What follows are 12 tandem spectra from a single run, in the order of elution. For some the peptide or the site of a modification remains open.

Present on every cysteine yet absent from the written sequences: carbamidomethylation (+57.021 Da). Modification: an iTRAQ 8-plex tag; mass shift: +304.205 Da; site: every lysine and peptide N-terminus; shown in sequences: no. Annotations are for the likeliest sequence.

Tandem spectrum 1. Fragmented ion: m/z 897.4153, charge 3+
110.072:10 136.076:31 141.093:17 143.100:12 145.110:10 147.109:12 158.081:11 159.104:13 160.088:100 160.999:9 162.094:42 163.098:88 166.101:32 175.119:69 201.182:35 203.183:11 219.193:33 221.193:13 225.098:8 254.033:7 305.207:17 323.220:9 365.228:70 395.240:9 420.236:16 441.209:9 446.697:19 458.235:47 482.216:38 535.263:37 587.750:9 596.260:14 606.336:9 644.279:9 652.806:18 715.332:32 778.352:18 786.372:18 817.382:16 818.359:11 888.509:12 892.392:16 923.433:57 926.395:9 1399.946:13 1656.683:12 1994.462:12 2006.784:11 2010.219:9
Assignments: 175.119 is y1; 458.235 is y4; 715.332 is y7; 786.372 is y8; 923.433 is y9; 420.236 is b1; 535.263 is b2; 778.352 is b4; 892.392 is b5; 441.209 is y4-NH3; 110.072 is H immonium; 136.076 is Y immonium
Interpretation: DDENNAN[+0.9840]NLYIANHAGAEPADR selected as M+1 (confidence 35%); else DDENNANN[+0.9840]LYIANHAGAEPADR selected as M+1 (confidence 30%); else DDENNAN[+0.9840]NLYIAN[+0.9840]HAGAEPADR (confidence 10%); else DDENNANN[+0.9840]LYIAN[+0.9840]HAGAEPADR (confidence 5%)

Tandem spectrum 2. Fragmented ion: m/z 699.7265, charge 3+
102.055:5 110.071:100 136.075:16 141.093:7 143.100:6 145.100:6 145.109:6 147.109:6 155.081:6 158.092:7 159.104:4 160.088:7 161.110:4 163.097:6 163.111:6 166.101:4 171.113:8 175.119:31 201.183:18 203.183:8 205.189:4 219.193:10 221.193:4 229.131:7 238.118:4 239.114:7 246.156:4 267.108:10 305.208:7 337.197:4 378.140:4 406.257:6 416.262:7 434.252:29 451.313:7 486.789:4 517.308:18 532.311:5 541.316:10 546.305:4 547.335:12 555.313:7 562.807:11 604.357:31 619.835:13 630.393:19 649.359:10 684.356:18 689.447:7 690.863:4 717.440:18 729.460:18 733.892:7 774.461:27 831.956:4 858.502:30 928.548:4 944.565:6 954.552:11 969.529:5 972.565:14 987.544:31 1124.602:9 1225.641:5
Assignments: 175.119 is y1; 246.156 is y2; 416.262 is y4; 517.308 is y5; 630.393 is y6; 729.460 is y7; 858.502 is y8; 987.544 is y9; 1124.602 is y10; 562.807 is y10^2+; 1225.641 is y11; 831.956 is y16^2+; 434.252 is b1; 547.335 is b2; 604.357 is b3; 717.440 is b4; 774.461 is b5; 972.565 is b7; 555.313 is b8^2+; 619.835 is b9^2+; 684.356 is b10^2+; 733.892 is b11^2+; 158.092 is y1-NH3; 229.131 is y2-NH3; 969.529 is y9-H2O; 954.552 is b7-H2O; 546.305 is b8-H2O^2+; 406.257 is a1; 689.447 is a4; 944.565 is a7; 155.081 is int. GP; 171.113 is int. LG; 239.114 is int. TH; 267.108 is int. HE; 102.055 is E immonium; 110.071 is H immonium
Interpretation: ELGLGPTHEEVITAVAR selected as M+1 (confidence 99%)
Calculated monoisotopic mass: 2095.1580 Da | Intensity explained: 75%

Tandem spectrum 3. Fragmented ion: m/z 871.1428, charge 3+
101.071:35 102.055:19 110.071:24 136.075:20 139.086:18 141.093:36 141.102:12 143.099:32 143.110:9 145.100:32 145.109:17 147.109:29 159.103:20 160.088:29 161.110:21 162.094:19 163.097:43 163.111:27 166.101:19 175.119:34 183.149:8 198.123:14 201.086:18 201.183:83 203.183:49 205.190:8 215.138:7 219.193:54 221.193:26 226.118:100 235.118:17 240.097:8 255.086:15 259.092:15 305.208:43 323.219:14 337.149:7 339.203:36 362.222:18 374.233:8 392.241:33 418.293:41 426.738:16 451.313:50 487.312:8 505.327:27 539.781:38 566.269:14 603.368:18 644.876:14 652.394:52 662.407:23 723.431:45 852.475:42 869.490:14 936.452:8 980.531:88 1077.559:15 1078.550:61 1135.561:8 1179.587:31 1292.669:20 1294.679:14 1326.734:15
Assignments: 175.119 is y1; 1078.550 is y10; 539.781 is y10^2+; 1179.587 is y11; 1292.669 is y12; 392.241 is b1; 505.327 is b2; 652.394 is b3; 723.431 is b4; 852.475 is b5; 980.531 is b6; 487.312 is b2-H2O; 339.203 is int. PQL; 101.071 is Q immonium; 102.055 is E immonium; 136.075 is Y immonium
Interpretation: SLFAEQPQLITPGGNAYTSRR selected as M+1 (confidence 98%)
Calculated monoisotopic mass: 2609.3869 Da | Intensity explained: 34%

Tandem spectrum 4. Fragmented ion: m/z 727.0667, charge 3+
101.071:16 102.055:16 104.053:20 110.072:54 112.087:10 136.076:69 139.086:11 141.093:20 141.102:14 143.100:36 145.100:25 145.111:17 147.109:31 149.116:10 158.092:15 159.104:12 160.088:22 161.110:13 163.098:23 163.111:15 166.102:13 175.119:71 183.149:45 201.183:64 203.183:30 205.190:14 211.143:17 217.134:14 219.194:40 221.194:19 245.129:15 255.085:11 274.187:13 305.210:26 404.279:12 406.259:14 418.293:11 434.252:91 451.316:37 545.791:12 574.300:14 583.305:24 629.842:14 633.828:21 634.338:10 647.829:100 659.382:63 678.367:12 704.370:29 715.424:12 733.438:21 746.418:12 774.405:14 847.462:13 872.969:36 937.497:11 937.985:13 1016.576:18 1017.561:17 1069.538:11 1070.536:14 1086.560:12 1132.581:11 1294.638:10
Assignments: 175.119 is y1; 274.187 is y2; 659.382 is y6; 774.405 is y7; 629.842 is y11^2+; 872.969 is y15^2+; 434.252 is b1; 678.367 is b3; 158.092 is y1-NH3; 406.259 is a1; 101.071 is Q immonium; 102.055 is E immonium; 112.087 is R-NH3 immonium; 305.210 is intact tag
Interpretation: EPFLESQLRN[+0.9840]GQLSVR selected as M+1 (confidence 45%)

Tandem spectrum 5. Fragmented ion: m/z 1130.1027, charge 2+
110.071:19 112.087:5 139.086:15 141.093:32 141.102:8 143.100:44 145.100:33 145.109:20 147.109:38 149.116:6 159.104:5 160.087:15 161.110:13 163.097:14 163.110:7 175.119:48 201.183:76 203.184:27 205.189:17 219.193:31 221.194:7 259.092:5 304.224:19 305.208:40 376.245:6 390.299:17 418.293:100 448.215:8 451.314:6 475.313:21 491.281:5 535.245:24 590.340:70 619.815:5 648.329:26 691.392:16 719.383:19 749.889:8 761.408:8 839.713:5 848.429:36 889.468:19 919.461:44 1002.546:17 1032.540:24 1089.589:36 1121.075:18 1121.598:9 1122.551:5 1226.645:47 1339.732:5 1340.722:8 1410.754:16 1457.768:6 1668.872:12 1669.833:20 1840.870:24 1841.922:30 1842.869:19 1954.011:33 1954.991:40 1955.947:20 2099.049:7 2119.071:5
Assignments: 175.119 is y1; 448.215 is y4; 535.245 is y5; 648.329 is y6; 761.408 is y7; 889.468 is y8; 1002.546 is y9; 1089.589 is y10; 1226.645 is y11; 1339.732 is y12; 1410.754 is y13; 1668.872 is y15; 1840.870 is y17; 418.293 is b1; 475.313 is b2; 590.340 is b3; 719.383 is b4; 848.429 is b5; 919.461 is b6; 1032.540 is b7; 1954.991 is b16; 619.815 is b9-H2O^2+; 390.299 is a1; 691.392 is a4; 1121.075 is parent-NH3^2+; 259.092 is int. EE; 110.071 is H immonium; 112.087 is R-NH3 immonium; 305.208 is intact tag
Interpretation: IGDEEAIHSLQILSSGER selected as M+1 (confidence 99%)
Calculated monoisotopic mass: 2257.1857 Da | Intensity explained: 55%

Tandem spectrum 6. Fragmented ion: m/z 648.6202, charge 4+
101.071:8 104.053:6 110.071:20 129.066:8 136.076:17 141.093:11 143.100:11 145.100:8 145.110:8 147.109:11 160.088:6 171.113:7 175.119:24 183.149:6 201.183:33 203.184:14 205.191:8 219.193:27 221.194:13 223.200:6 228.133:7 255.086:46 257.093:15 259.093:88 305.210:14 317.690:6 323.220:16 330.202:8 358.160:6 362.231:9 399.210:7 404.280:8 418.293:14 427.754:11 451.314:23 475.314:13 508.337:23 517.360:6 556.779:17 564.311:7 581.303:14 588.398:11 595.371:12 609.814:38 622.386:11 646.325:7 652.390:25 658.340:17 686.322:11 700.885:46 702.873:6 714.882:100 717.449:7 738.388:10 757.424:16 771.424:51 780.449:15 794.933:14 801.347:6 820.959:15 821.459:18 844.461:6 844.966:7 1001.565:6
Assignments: 451.314 is y1; 508.337 is y2; 595.371 is y3; 652.390 is y4; 780.449 is y6; 418.293 is b1; 588.398 is b3; 717.449 is b4; 427.754 is b5^2+; 1001.565 is b6; 581.303 is b7^2+; 609.814 is b8^2+; 658.340 is b9^2+; 714.882 is b10^2+; 771.424 is b11^2+; 820.959 is b12^2+; 317.690 is y4-H2O^2+; 228.133 is int. VAG; 110.071 is H immonium; 305.210 is intact tag; 821.459 is b12^2+ isotope
Interpretation: LAVEHFCGPLLVVAGAGSGK selected as M+1 (confidence 99%)
Calculated monoisotopic mass: 2589.4562 Da | Intensity explained: 42%

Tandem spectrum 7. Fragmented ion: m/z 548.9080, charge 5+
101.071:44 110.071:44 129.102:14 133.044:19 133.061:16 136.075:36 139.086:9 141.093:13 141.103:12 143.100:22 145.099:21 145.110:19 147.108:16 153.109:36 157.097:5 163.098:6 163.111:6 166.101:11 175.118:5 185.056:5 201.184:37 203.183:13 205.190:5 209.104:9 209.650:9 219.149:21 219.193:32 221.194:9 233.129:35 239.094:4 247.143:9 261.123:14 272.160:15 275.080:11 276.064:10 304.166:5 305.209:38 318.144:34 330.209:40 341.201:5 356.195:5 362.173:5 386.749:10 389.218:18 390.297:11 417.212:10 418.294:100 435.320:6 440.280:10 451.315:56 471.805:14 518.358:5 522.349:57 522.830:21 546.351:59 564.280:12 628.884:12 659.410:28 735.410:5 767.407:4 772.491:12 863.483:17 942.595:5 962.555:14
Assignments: 451.315 is y1; 522.349 is y2; 659.410 is y3; 330.209 is y3^2+; 772.491 is y4; 386.749 is y4^2+; 942.595 is y6; 471.805 is y6^2+; 628.884 is y10^2+; 418.294 is b1; 546.351 is b2; 863.483 is b5; 962.555 is b6; 390.297 is a1; 518.358 is a2; 129.102 is int. GV-CO; 157.097 is int. GV; 219.149 is int. VF-CO; 233.129 is int. PY-CO; 247.143 is int. VF; 261.123 is int. PY; 272.160 is int. TGL; 275.080 is int. CGG; 276.064 is int. DC; 304.166 is int. GVF; 318.144 is int. PYG; 417.212 is int. PYGV; 564.280 is int. PYGVF; 101.071 is Q immonium; 110.071 is H immonium; 133.044 is C(cam) immonium; 136.075 is Y immonium; 305.209 is intact tag
Interpretation: LQPYGVFVDCGGVTGLLHAK selected as M+1 (confidence 99%)
Calculated monoisotopic mass: 2738.5039 Da | Intensity explained: 68%

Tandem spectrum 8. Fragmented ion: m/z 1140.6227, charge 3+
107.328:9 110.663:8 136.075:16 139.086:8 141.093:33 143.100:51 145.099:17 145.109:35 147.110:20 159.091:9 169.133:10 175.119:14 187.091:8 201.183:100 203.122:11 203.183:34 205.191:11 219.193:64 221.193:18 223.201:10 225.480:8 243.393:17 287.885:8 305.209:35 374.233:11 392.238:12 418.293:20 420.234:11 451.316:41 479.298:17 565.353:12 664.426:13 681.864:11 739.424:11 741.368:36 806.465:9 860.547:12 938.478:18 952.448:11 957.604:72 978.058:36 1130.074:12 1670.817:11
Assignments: 451.316 is y1; 565.353 is y2; 664.426 is y3; 860.547 is y5; 957.604 is y6; 479.298 is y6^2+; 392.238 is b1; 741.368 is b4; 938.478 is b12^2+; 1130.074 is b15-NH3^2+; 159.091 is W immonium; 305.209 is intact tag
Interpretation: SSFDLCSGAVKDWITWPPVVNK selected as M+1 (confidence 90%)
Calculated monoisotopic mass: 3417.8523 Da | Intensity explained: 31%

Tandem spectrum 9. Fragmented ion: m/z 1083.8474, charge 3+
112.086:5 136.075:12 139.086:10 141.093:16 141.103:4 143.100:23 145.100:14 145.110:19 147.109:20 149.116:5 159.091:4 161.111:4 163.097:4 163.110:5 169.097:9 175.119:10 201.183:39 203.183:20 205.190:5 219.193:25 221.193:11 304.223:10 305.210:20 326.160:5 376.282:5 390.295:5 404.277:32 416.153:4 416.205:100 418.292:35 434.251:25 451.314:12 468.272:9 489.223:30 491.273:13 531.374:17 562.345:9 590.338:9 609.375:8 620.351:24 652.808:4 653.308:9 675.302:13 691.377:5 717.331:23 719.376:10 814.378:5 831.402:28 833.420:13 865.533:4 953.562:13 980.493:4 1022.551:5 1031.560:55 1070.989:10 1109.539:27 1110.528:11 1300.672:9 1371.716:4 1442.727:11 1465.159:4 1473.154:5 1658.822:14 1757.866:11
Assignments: 175.119 is y1; 489.223 is y4; 831.402 is y6; 416.205 is y6^2+; 652.808 is y11^2+; 717.331 is y12^2+; 434.251 is b1; 491.273 is b2; 590.338 is b3; 719.376 is b4; 833.420 is b5; 980.493 is b6; 1109.539 is b7; 814.378 is y6-NH3; 562.345 is a3; 112.086 is R-NH3 immonium; 136.075 is Y immonium; 159.091 is W immonium; 305.210 is intact tag; 653.308 is y11^2+ isotope
Interpretation: EGVENFEPAYLFDEGSTIDWRPCGR selected as M+1 (confidence 99%)
Calculated monoisotopic mass: 3247.5187 Da | Intensity explained: 38%

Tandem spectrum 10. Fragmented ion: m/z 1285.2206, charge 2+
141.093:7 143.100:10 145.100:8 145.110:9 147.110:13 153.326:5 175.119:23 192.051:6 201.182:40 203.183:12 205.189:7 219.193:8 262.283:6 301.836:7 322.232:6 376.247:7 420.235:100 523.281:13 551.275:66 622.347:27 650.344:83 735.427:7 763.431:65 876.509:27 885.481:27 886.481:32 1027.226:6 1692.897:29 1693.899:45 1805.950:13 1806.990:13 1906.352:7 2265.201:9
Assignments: 175.119 is y1; 885.481 is y7; 1692.897 is y11; 420.235 is b1; 551.275 is b2; 650.344 is b3; 763.431 is b4; 876.509 is b5; 523.281 is a2; 622.347 is a3; 735.427 is a4; 886.481 is y7 isotope; 1693.899 is y11 isotope
Interpretation: DMVILPYKDSLYLFSR selected as M+1 (confidence 90%)
Calculated monoisotopic mass: 2567.4283 Da | Intensity explained: 73%

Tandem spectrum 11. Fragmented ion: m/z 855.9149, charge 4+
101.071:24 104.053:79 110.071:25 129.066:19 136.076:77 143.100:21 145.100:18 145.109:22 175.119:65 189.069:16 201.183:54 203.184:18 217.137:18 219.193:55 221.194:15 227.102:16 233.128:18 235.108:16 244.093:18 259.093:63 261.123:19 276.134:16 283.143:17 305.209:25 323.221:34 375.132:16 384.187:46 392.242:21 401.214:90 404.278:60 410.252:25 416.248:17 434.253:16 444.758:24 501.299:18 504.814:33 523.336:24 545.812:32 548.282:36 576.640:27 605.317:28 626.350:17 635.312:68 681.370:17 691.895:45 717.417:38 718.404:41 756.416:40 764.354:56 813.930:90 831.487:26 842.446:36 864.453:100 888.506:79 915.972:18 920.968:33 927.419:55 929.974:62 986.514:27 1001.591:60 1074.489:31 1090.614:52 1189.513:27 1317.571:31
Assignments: 175.119 is y1; 401.214 is y3; 548.282 is y4; 635.312 is y5; 764.354 is y6; 927.419 is y7; 1074.489 is y8; 1189.513 is y9; 1317.571 is y11; 404.278 is b1; 504.814 is b4^2+; 691.895 is b7^2+; 756.416 is b8^2+; 813.930 is b9^2+; 864.453 is b10^2+; 929.974 is b11^2+; 986.514 is b12^2+; 384.187 is y3-NH3; 626.350 is b6-H2O^2+; 920.968 is b11-H2O^2+; 101.071 is int. GA-CO; 129.066 is int. GA; 189.069 is int. MG; 227.102 is int. PE; 235.108 is int. SF; 244.093 is int. GAD; 375.132 is int. MGAD; 104.053 is M immonium; 136.076 is Y immonium; 305.209 is intact tag
Interpretation: VGKDCTIEDTMLMGADFYESFPER selected as M+1 (confidence 99%)
Calculated monoisotopic mass: 3418.6345 Da | Intensity explained: 57%

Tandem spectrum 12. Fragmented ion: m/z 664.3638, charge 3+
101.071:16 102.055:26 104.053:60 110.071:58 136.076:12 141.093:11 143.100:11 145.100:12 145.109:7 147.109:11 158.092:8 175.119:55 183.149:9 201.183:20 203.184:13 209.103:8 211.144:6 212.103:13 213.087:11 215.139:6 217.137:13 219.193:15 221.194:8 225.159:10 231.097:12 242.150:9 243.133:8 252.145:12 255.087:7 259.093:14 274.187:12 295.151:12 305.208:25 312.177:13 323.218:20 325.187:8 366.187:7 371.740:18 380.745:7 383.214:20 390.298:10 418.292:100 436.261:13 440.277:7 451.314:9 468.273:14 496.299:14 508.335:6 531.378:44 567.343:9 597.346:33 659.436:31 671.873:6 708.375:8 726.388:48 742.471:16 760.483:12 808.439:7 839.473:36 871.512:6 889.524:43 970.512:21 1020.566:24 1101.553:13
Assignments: 175.119 is y1; 312.177 is y2; 383.214 is y3; 496.299 is y4; 597.346 is y5; 726.388 is y6; 839.473 is y7; 970.512 is y8; 1101.553 is y9; 418.292 is b1; 531.378 is b2; 659.436 is b3; 760.483 is b4; 889.524 is b5; 1020.566 is b6; 158.092 is y1-NH3; 295.151 is y2-NH3; 366.187 is y3-NH3; 708.375 is y6-H2O; 742.471 is b4-H2O; 871.512 is b5-H2O; 390.298 is a1; 209.103 is int. AH; 213.087 is int. TE-H2O; 215.139 is int. TL; 231.097 is int. TE; 242.150 is int. LQ; 243.133 is int. IE; 101.071 is Q immonium; 102.055 is E immonium; 104.053 is M immonium; 110.071 is H immonium
Interpretation: ILQTEMMIETLAHR selected as M+1 (confidence 99%)
Calculated monoisotopic mass: 1989.0694 Da | Intensity explained: 68%

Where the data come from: Sampled organism(s): Microcystis aeruginosa. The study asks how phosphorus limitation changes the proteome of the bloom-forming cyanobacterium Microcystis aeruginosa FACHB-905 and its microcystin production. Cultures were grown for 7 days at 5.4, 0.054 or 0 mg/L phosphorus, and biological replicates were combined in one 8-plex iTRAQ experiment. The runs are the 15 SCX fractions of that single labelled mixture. Conditions of this sample: strain: FACHB-905; material: cells; medium: BG-11 with varied phosphorus; time: 7 days; mixed conditions: phosphorus 5.4 mg/L (2 replicates), 0.054 mg/L (3 replicates), 0 mg/L (3 replicates); fraction: SCX fraction 10. Proteins were digested with trypsin. The spectra come from Q Exactive HF, and fragmentation was by HCD.